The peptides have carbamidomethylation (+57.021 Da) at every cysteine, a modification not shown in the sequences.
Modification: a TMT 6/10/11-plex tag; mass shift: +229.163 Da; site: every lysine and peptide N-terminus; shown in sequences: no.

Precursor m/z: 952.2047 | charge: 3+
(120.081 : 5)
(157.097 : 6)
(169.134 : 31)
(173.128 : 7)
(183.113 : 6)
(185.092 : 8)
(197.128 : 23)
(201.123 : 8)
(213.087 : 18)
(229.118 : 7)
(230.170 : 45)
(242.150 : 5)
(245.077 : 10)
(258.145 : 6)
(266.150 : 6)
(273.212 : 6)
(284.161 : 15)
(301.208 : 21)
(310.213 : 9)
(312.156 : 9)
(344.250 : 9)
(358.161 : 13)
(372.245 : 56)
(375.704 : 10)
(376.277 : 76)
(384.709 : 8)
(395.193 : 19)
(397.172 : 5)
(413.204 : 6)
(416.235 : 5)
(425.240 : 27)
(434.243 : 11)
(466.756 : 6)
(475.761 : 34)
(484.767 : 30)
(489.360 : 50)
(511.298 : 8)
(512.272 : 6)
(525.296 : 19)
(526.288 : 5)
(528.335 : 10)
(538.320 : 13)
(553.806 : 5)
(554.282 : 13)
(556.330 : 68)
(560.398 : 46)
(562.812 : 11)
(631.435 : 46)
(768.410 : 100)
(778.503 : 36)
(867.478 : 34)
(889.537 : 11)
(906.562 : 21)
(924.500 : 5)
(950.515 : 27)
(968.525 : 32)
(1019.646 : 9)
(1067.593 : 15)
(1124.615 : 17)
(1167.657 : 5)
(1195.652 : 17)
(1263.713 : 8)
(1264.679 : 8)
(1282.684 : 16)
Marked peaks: {"376.277": "y1 +K", "489.360": "y2 +L", "560.398": "y3 +A", "631.435": "y4 +A", "778.503": "y5 +F", "906.562": "y6 +Q", "1019.646": "y7 +I", "1263.713": "y9 +DE", "301.208": "b1 +A", "372.245": "b2 +A", "556.330": "b4 +PS", "768.410": "b6 +PD", "867.478": "b7 +V", "968.525": "b8 +T", "1067.593": "b9 +V", "1124.615": "b10 +G", "1195.652": "b11 +A", "1282.684": "b12 +S", "889.537": "y6-NH3", "538.320": "b4-H2O", "950.515": "b8-H2O", "1264.679": "b12-H2O", "273.212": "a1", "344.250": "a2", "528.335": "a4", "1167.657": "a11", "157.097": "int. VG", "169.134": "int. PV-CO", "173.128": "int. VT-CO", "183.113": "int. VT-H2O", "185.092": "int. PS", "197.128": "int. PV", "201.123": "int. VT", "213.087": "int. PD", "229.118": "int. LD", "242.150": "int. IQ", "245.077": "int. DE", "258.145": "int. TVG", "266.150": "int. SPV-H2O", "284.161": "int. SPV", "310.213": "int. PVL", "312.156": "int. PDV", "358.161": "int. LDE", "397.172": "int. PSPD", "413.204": "int. PDVT", "425.240": "int. PVLD", "512.272": "int. PDVTV", "554.282": "int. PVLDE", "120.081": "immonium F", "230.170": "whole tag"}
Proposed peptide: AAPSPDVTVGASPVLDEIQFAALK [confident, 99%]
Modifications: only the fixed ones; Formula: C124[13C]8H214N28[15N]2O39; Error: +1.0 ppm; Backbone bonds with an ion: 18 of 23; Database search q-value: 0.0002; From protein: Splicing factor, arginine/serine-rich 14 (Predicted) (Sugp2, A6KA71); Protein positions: 264-287; Species: Rattus norvegicus; Order not shown by the fragments: P3-S4, P5-D6, P13-L15, D16-E17

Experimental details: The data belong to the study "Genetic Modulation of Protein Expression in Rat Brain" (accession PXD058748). The sample was sourced from Rattus norvegicus. Experimental condition: material: whole brain. The proteins were cleaved with trypsin. The instrument in this experiment was Orbitrap Fusion; ions were fragmented by HCD.